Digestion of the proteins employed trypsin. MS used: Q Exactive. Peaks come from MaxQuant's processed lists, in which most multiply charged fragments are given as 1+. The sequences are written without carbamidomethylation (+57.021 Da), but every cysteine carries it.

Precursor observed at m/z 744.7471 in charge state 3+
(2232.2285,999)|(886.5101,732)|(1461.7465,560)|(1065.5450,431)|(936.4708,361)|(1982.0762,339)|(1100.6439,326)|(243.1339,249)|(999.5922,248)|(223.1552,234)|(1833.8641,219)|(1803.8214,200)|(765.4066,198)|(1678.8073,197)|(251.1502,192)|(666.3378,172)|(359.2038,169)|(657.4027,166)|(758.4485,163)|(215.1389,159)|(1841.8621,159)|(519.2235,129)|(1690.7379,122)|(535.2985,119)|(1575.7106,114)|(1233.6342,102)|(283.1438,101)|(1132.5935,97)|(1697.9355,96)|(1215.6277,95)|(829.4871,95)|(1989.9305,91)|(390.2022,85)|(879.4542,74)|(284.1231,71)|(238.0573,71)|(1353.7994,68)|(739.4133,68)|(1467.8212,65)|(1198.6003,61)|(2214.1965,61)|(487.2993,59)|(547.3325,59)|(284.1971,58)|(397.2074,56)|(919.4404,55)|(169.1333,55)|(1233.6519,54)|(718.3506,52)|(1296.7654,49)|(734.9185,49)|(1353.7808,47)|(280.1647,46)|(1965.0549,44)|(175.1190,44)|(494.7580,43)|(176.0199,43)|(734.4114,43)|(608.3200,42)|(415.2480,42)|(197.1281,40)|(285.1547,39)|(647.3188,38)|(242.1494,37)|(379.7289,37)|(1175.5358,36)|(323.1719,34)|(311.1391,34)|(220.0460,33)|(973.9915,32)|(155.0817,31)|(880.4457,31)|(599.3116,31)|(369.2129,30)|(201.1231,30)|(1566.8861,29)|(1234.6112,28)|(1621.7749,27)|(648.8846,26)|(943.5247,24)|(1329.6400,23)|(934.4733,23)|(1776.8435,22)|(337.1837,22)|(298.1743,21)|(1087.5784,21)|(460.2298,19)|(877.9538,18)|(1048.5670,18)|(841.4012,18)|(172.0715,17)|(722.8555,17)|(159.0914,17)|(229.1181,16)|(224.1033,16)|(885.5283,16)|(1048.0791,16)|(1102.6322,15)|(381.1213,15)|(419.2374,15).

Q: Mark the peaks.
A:
  2232.2285 parent
  886.5101 y9
  936.4708 b9
  1982.0762 y20
  1100.6439 y11
  999.5922 y10
  223.1552 a2
  765.4066 b7
  251.1502 b2
  666.3378 b6
  359.2038 y3
  657.4027 y6
  758.4485 y7
  215.1389 int(TL)
  535.2985 b5
  1233.6342 b12
  1132.5935 b11
  1697.9355 y17
  1215.6277 b12-18
  829.4871 y8
  879.4542 b8
  1467.8212 y15
  487.2993 y4
  919.4404 b9-17
  169.1333 int(PV-28)
  1296.7654 y13
  734.9185 y15^2+ isotope
  1353.7808 y14
  280.1647 int(PVT-18)
  1965.0549 y20-17
  175.1190 y1
  734.4114 y15^2+
  608.3200 b12-18^2+
  415.2480 y8^2+
  197.1281 int(PV)
  285.1547 int(IGN)
  242.1494 int(LGA)
  379.7289 y7^2+
  155.0817 int(GP)
  201.1231 int(VT)
  1566.8861 y16
  648.8846 y13^2+
  298.1743 int(PVT)
  460.2298 b9-17^2+
  172.0715 int(GN)
  1048.0791 y21^2+

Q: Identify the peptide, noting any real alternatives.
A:
- HIGNIMVNGPVTLGATGLKPSR: 99%

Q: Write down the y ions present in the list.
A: y1, y3, y4, y6, y7, y8, y9, y10, y11, y13, y14, y15, y16, y17, y20 and y21.

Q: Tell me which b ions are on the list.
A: b2, b5, b6, b7, b8, b9, b11 and b12.